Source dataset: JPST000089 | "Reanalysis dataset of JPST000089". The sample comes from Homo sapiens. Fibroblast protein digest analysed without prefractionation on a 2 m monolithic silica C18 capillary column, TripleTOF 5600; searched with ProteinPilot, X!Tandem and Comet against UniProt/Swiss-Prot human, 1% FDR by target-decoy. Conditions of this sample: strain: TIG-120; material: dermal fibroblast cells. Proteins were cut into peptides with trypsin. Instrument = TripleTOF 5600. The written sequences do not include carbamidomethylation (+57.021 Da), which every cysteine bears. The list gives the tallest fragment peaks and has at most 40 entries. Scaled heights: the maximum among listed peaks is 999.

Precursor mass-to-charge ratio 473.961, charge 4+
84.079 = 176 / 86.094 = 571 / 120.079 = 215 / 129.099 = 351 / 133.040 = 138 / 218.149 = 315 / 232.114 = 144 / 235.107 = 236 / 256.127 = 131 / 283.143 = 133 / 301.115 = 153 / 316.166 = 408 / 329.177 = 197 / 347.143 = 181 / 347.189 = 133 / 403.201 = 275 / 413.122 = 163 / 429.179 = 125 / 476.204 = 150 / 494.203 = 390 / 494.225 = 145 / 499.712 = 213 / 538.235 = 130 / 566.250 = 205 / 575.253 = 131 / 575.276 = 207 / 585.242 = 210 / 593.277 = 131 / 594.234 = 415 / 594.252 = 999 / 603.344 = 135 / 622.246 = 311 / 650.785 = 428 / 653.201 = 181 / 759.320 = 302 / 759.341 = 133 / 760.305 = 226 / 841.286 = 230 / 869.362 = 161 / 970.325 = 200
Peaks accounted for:
y2+ +AK	218.149
y3+ +E	347.189
y5+ +CD	622.246
y6+ +H	759.320
y10++	594.234
y11++ +L	650.785
b2+ +FS	235.107
b4+ +VC	494.203
b5+ +V	593.277
y3-H2O+	329.177
y7-H2O+	869.362
y8-NH3++	499.712
y10-H2O++	585.242
b3-H2O+	316.166
b4-H2O+	476.204
b5-H2O+	575.276
int(GDQ)	301.115
int(HCD)	413.122
immonium K-NH3	84.079
immonium L/I	86.094
immonium F	120.079
Best hit: FSVCVLGDQQHCDEAK
P(correct): 99%
Modifications: only the fixed ones; Formula: C78H121N23O28S2; Monoisotopic mass: 1891.8193 Da; Bond coverage: 8 of 15; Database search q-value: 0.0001; Protein's organism: Homo sapiens